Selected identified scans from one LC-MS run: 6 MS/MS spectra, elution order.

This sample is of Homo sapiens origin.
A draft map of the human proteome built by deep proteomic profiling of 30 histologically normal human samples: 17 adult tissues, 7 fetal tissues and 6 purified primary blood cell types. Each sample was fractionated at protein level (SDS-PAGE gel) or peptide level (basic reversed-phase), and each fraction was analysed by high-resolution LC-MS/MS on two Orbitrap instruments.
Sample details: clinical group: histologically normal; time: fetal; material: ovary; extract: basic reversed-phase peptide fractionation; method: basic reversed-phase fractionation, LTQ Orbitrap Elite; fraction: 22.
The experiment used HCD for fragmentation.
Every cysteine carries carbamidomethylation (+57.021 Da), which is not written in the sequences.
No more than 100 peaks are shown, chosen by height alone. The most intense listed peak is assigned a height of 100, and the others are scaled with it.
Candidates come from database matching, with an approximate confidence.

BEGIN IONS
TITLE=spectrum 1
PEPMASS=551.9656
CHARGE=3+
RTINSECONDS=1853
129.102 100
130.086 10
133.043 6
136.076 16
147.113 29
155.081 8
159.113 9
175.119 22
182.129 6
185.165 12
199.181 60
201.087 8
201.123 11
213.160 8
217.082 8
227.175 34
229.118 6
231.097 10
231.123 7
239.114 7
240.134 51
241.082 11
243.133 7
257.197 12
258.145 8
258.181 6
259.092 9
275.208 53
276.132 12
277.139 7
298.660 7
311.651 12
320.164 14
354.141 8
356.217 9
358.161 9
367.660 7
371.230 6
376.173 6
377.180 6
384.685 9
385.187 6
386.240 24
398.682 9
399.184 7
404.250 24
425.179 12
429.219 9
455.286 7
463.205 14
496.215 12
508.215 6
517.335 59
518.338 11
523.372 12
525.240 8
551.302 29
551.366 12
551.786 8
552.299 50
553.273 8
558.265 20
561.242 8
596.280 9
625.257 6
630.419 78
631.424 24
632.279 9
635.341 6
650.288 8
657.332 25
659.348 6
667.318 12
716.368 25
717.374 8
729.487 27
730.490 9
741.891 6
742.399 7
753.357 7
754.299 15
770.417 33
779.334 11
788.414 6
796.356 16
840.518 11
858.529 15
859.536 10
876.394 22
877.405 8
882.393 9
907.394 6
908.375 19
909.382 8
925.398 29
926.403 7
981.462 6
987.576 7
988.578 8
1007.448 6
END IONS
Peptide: (carb)-KHTDAAEEVLLEKK
P(correct): 99%
Close rivals: n/a
Precursor error: +1.0 ppm | Order taken from the database: H2-D4
Matched peaks: 129.102 [y1-18] | 130.086 [y1-17] | 147.113 [y1] | 257.197 [y2-18] | 258.181 [y2-17] | 275.208 [y2] | 354.141 [internal HTD] | 356.217 [internal LLE] | 358.161 [internal EEV] | 371.230 [internal LEK] | 386.240 [y3-18] | 398.682 [b7(2+)] | 399.184 [b7(2+) iso1] | 404.250 [y3] | 425.179 [internal HTDA] | 455.286 [internal EVLL] | 463.205 [b8(2+)] | 508.215 [b4-17] | 517.335 [y4] | 518.338 [y4 iso1] | 525.240 [b4] | 596.280 [b5] | 630.419 [y5] | 631.424 [y5 iso1] | 650.288 [b6-17] | 667.318 [b6] | 729.487 [y6] | 730.490 [y6 iso1] | 741.891 [y13(2+)] | 742.399 [y13(2+) iso1] | 779.334 [b7-17] | 796.356 [b7] | 840.518 [y7-18] | 858.529 [y7] | 859.536 [y7 iso1] | 907.394 [b8-18] | 908.375 [b8-17] | 909.382 [b8-17 iso1] | 925.398 [b8] | 926.403 [b8 iso1] | 987.576 [y8] | 988.578 [y8 iso1] | 1007.448 [b9-17]

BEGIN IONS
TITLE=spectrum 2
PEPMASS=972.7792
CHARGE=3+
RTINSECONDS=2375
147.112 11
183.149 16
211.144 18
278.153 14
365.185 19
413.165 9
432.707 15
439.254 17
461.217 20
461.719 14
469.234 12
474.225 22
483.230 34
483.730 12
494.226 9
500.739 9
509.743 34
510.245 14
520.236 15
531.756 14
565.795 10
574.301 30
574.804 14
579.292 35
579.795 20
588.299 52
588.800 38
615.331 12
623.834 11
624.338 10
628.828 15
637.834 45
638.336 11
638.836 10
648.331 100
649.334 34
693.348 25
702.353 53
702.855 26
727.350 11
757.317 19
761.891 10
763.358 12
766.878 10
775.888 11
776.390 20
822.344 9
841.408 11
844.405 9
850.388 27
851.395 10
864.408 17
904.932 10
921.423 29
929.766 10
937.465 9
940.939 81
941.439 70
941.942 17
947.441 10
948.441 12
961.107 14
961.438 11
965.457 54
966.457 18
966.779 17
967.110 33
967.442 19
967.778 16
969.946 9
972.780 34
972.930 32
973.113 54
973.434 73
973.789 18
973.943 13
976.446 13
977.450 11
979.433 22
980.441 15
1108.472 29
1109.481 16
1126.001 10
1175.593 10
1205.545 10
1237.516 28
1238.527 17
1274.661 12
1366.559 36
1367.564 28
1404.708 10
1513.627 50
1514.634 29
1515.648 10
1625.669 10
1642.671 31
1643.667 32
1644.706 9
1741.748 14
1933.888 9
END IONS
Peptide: EGAQANRHTPLVEFEEEESDKRESE
P(correct): 99%
Close rivals: n/a
Precursor error: -0.4 ppm | Order taken from the database: G2-R7, R22-E25
Matched peaks: 183.149 [internal PL-28] | 211.144 [internal PL] | 432.707 [b8(2+)] | 439.254 [internal PLVE] | 474.225 [b9-18(2+)] | 483.230 [b9(2+)] | 483.730 [b9(2+) iso1] | 520.236 [y4] | 531.756 [b10(2+)] | 579.292 [b11-18(2+)] | 579.795 [b11-18(2+) iso1] | 588.299 [b11(2+)] | 588.800 [b11(2+) iso1] | 628.828 [b12-18(2+)] | 637.834 [b12(2+)] | 638.336 [b12(2+) iso1] | 638.836 [b12(2+) iso2] | 648.331 [y5] | 649.334 [y5 iso1] | 693.348 [b13-18(2+)] | 702.353 [b13(2+)] | 702.855 [b13(2+) iso1] | 727.350 [b7] | 757.317 [y12(2+)] | 763.358 [y6] | 766.878 [b14-18(2+)] | 775.888 [b14(2+)] | 776.390 [b14(2+) iso1] | 850.388 [y7] | 851.395 [y7 iso1] | 864.408 [b8] | 904.932 [b16(2+)] | 929.766 [y24(3+)] | 937.465 [a9] | 947.441 [b9-18] | 948.441 [b9-18 iso1] | 965.457 [b9] | 966.457 [b9 iso1] | 966.779 [parent-18(3+)] | 967.110 [parent-18(3+) iso1] | 967.442 [parent-18(3+) iso2] | 967.778 [parent-18(3+) iso3] | 972.780 [parent(3+)] | 973.113 [parent(3+) iso1] | 976.446 [y16(2+)] | 979.433 [y8] | 980.441 [y8 iso1] | 1108.472 [y9] | 1109.481 [y9 iso1] | 1126.001 [b20-18(2+)] | 1175.593 [b11] | 1237.516 [y10] | 1238.527 [y10 iso1] | 1274.661 [b12] | 1366.559 [y11] | 1367.564 [y11 iso1] | 1513.627 [y12] | 1514.634 [y12 iso1] | 1515.648 [y12 iso2] | 1642.671 [y13] | 1643.667 [y13 iso1] | 1741.748 [y14]

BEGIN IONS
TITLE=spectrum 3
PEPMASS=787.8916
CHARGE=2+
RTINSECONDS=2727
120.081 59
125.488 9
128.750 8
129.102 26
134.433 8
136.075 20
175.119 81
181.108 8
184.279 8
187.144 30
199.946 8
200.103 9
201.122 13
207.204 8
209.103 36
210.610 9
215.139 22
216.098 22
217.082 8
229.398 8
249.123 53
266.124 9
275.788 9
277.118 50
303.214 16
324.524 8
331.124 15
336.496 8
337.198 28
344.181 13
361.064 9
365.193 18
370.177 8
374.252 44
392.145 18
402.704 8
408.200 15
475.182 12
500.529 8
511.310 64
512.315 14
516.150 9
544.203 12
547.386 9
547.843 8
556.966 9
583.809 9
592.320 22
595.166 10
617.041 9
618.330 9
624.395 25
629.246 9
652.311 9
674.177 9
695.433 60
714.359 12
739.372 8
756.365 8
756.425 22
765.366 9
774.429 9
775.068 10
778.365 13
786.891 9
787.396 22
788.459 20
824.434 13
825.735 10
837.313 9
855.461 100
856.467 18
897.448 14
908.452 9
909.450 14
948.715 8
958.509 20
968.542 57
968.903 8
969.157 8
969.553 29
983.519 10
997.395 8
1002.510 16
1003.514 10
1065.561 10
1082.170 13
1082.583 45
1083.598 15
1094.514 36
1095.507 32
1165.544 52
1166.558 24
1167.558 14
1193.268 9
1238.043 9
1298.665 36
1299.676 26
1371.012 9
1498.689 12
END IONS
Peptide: FEDTNLCAIHAKR
P(correct): 99%
Close rivals: n/a
Precursor error: +1.0 ppm | Order taken from the database: none
Matched peaks: 120.081 [F immonium] | 175.119 [y1] | 181.108 [internal HA-28] | 209.103 [internal HA] | 216.098 [internal TN] | 217.082 [internal DT] | 249.123 [a2] | 277.118 [b2] | 303.214 [y2] | 331.124 [internal DTN] | 337.198 [internal HAK] | 374.252 [y3] | 392.145 [b3] | 475.182 [b4-18] | 511.310 [y4] | 512.315 [y4 iso1] | 583.809 [y10-17(2+)] | 592.320 [y10(2+)] | 624.395 [y5] | 695.433 [y6] | 714.359 [y12(2+)] | 855.461 [y7] | 856.467 [y7 iso1] | 968.542 [y8] | 969.553 [y8 iso1] | 1065.561 [y9-17] | 1082.583 [y9] | 1298.665 [y11] | 1299.676 [y11 iso1]

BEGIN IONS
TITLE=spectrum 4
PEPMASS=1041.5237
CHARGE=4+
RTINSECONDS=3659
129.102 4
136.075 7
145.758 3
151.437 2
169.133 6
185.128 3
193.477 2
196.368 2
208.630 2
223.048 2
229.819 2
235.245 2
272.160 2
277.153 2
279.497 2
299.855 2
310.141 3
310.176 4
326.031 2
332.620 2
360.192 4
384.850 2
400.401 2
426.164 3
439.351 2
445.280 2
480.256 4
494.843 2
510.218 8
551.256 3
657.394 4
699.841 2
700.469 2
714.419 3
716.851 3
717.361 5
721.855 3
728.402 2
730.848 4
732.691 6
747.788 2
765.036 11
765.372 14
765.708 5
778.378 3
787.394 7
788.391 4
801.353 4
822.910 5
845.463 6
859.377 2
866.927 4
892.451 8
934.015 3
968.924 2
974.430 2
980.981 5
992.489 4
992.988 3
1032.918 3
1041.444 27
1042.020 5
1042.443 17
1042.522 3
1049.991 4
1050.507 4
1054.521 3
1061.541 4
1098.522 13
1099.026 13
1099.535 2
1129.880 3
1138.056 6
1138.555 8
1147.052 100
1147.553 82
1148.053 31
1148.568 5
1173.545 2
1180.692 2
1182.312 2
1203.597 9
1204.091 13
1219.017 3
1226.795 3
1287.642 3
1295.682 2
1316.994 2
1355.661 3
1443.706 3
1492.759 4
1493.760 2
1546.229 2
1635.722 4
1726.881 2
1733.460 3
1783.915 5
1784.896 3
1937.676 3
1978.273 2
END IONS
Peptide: ATKSPEEGAETPVYLALLPPDAEGPHGQFVSEKRVEQW
P(correct): 90%
Close rivals: n/a
Precursor error: +0.2 ppm | Order taken from the database: A1-T11, P12-Y14, A22-E23, P25-H26, G27-V30, S31-E32, R34-W38
Matched peaks: 136.075 [Y immonium] | 185.128 [internal LA] | 277.153 [internal YL] | 310.141 [internal PPD] | 360.192 [internal PVY] | 510.218 [internal PPDAE] | 551.256 [b11(2+)] | 657.394 [internal PVYLAL] | 717.361 [y5] | 721.855 [b14-18(2+)] | 730.848 [b14(2+)] | 732.691 [y19(3+)] | 765.036 [y20(3+)] | 765.372 [y20(3+) iso1] | 765.708 [y20(3+) iso2] | 778.378 [b15-18(2+)] | 787.394 [b15(2+)] | 822.910 [b16(2+)] | 845.463 [y6] | 892.451 [y15(2+)] | 992.489 [y17(2+)] | 992.988 [y17(2+) iso1] | 1049.991 [y18(2+)] | 1061.541 [y8] | 1098.522 [y19(2+)] | 1099.026 [y19(2+) iso1] | 1099.535 [y19(2+) iso2] | 1138.056 [y20-18(2+)] | 1138.555 [y20-18(2+) iso1] | 1147.052 [y20(2+)] | 1147.553 [y20(2+) iso1] | 1148.053 [y20(2+) iso2] | 1203.597 [y21(2+)] | 1204.091 [y21(2+) iso1] | 1355.661 [b27-18(2+)] | 1492.759 [y12] | 1493.760 [y12 iso1] | 1726.881 [y14] | 1783.915 [y15]

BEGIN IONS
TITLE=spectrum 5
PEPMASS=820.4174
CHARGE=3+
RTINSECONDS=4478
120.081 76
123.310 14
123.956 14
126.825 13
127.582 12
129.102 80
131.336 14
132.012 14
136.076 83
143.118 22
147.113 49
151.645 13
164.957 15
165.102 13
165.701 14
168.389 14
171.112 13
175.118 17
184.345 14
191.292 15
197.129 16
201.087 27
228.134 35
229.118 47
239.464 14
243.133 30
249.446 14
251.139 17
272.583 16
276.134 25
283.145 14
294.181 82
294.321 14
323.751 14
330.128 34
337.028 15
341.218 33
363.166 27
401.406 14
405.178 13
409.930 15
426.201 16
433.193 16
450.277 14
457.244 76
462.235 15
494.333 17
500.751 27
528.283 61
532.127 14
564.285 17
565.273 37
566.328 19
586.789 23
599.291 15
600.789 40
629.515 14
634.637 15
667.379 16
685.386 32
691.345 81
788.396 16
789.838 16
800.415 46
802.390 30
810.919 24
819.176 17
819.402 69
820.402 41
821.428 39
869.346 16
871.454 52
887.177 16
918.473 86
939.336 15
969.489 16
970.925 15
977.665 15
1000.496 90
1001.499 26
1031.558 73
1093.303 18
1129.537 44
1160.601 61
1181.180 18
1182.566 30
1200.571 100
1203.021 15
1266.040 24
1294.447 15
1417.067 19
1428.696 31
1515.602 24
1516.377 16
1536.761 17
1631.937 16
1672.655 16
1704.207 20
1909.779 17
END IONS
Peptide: KTVDLQDAEEAVELVQYAYFK
P(correct): 99%
Close rivals: n/a
Precursor error: +1.5 ppm | Order taken from the database: K1-Q6, V15-Q16
Matched peaks: 120.081 [F immonium] | 129.102 [y1-18] | 136.076 [Y immonium] | 143.118 [internal AV-28] | 147.113 [y1] | 171.112 [internal AV] | 201.087 [internal AE] | 228.134 [internal VQ] | 229.118 [internal DL] | 243.133 [internal EL] | 294.181 [y2] | 330.128 [internal AEE] | 341.218 [internal LVQ] | 363.166 [internal QYA] | 457.244 [y3] | 462.235 [internal VQYA] | 500.751 [b9(2+)] | 528.283 [y4] | 565.273 [b10(2+)] | 600.789 [b11(2+)] | 667.379 [b6-18] | 685.386 [b6] | 691.345 [y5] | 800.415 [b7] | 871.454 [b8] | 918.473 [y7] | 1000.496 [b9] | 1001.499 [b9 iso1] | 1031.558 [y8] | 1129.537 [b10] | 1160.601 [y9] | 1182.566 [b11-18] | 1200.571 [b11] | 1428.696 [b13]

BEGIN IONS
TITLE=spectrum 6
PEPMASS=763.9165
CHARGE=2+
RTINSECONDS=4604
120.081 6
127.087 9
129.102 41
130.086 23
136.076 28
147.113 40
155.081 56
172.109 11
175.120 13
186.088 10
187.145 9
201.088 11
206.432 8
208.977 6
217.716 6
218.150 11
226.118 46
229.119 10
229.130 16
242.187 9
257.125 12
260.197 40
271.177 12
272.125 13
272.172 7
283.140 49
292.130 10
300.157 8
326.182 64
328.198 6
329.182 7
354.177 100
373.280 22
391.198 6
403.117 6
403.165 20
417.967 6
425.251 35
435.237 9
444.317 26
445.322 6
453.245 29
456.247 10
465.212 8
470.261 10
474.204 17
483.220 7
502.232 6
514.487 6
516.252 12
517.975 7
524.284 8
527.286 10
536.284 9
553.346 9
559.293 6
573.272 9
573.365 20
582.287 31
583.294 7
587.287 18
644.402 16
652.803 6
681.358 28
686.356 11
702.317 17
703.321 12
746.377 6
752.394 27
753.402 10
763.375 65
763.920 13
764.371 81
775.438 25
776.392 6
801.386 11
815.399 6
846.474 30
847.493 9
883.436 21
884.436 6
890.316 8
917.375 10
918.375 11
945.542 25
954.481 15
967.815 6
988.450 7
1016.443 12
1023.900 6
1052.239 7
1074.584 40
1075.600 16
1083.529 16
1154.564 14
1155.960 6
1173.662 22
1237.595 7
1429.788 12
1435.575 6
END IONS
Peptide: PGAGAVEVAMAEALIK
P(correct): 99%
Close rivals: n/a
Precursor error: +0.7 ppm | Order taken from the database: none
Matched peaks: 127.087 [a2] | 129.102 [y1-18] | 130.086 [y1-17] | 147.113 [y1] | 155.081 [b2] | 186.088 [internal GAG] | 201.088 [internal AE] | 226.118 [b3] | 229.119 [internal VE] | 242.187 [y2-18] | 257.125 [internal GAGA] | 260.197 [y2] | 272.125 [internal AEA] | 283.140 [b4] | 300.157 [internal AVE] | 326.182 [a5] | 354.177 [b5] | 373.280 [y3] | 403.165 [internal AMAE] | 425.251 [a6] | 435.237 [b6-18] | 444.317 [y4] | 445.322 [y4 iso1] | 453.245 [b6] | 573.365 [y5] | 582.287 [b7] | 583.294 [b7 iso1] | 644.402 [y6] | 681.358 [b8] | 752.394 [b9] | 753.402 [b9 iso1] | 763.920 [parent(2+)] | 775.438 [y7] | 846.474 [y8] | 883.436 [b10] | 884.436 [b10 iso1] | 945.542 [y9] | 954.481 [b11] | 1074.584 [y10] | 1083.529 [b12] | 1154.564 [b13] | 1173.662 [y11] | 1429.788 [y15]